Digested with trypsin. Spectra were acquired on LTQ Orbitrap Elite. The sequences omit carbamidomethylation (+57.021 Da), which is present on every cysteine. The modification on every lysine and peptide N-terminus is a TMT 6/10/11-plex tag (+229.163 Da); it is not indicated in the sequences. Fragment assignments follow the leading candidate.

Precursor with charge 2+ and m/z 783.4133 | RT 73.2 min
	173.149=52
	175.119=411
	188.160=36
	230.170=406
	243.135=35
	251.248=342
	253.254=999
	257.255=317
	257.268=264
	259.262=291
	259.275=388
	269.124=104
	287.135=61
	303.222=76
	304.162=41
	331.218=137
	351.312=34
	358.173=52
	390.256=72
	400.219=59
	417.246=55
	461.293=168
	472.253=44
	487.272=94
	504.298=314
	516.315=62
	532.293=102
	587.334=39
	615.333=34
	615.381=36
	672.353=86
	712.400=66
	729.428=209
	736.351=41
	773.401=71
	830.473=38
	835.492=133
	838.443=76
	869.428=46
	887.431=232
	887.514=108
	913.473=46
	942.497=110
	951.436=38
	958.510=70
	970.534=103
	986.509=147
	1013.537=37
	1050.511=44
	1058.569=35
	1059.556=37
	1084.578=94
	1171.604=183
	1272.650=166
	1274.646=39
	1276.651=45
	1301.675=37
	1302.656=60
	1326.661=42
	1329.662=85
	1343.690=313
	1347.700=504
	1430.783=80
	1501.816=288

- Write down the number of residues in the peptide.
  Its length is 12 residues.

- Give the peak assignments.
  y1 (175.119), y2 (304.162), y3 (417.246), y4 (516.315), y5 (615.381), y6 (729.428), y7 (830.473), b1 (331.218), b3 (532.293), b5 (736.351), b7 (951.436), b8 (1050.511), y2-NH3 (287.135), y3-NH3 (400.219), y6-NH3 (712.400), y9-CH4SO (970.534), y10-CH4SO (1084.578), y11-CH4SO (1171.604), b4-CH4SO (615.333), b5-CH4SO (672.353), b6-CH4SO (773.401), b8-CH4SO (986.509), a1 (303.222), a2 (390.256), a3 (504.298), whole tag (230.170)

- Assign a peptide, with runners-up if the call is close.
  TSNM(ox)GTNVVLER
Confidence: 0.99
Also possible: -

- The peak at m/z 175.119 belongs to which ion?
  The ion y1 gives the peak at m/z 175.119; it corresponds to the last residue (R), charge 1+.